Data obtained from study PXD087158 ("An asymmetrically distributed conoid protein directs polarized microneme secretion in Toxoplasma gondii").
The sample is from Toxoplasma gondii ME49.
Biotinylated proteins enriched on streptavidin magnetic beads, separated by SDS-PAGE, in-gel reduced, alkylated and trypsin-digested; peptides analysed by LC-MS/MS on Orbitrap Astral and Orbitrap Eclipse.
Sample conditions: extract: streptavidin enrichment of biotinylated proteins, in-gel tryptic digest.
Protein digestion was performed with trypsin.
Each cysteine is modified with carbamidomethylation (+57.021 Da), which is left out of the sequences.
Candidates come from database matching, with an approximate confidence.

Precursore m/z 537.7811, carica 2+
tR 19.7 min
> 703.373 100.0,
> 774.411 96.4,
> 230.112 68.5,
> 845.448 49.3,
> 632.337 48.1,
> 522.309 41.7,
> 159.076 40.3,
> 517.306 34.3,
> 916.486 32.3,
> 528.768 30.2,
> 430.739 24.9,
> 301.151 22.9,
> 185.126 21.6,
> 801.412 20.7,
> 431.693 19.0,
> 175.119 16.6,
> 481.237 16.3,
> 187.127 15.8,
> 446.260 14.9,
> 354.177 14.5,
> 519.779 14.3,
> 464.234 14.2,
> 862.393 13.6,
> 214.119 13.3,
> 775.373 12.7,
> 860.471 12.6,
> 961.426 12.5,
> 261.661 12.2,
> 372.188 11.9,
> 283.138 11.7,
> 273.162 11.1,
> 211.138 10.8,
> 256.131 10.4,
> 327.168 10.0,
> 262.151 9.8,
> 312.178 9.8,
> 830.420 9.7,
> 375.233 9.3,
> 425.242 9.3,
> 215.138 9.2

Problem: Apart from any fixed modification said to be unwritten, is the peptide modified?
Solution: None.

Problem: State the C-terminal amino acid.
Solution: R, arginine.

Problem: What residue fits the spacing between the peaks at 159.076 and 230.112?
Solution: Here the gap is 71.036, a match for alanine (A) with its residue mass of 71.037.

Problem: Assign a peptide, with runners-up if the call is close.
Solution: SAAAAADAAISR
Match confidence: 99%

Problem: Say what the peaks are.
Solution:
mz,ion
175.119,y1
262.151,y2
375.233,y3
517.306,y5
632.337,y6
703.373,y7
774.411,y8
845.448,y9
916.486,y10
159.076,b2
230.112,b3
301.151,b4
372.188,b5
283.138,b4-H2O
354.177,b5-H2O
214.119,internal AAA

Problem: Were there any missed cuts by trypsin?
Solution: Zero.

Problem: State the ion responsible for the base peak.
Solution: The ion observed at m/z 703.373 is y7. It represents the last 7 residues (ADAAISR), charge 1+.

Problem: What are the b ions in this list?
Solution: b2, b3, b4 and b5.

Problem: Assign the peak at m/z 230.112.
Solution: Assignment for m/z 230.112: b3, i.e. the first 3 residues (SAA), charge 1+.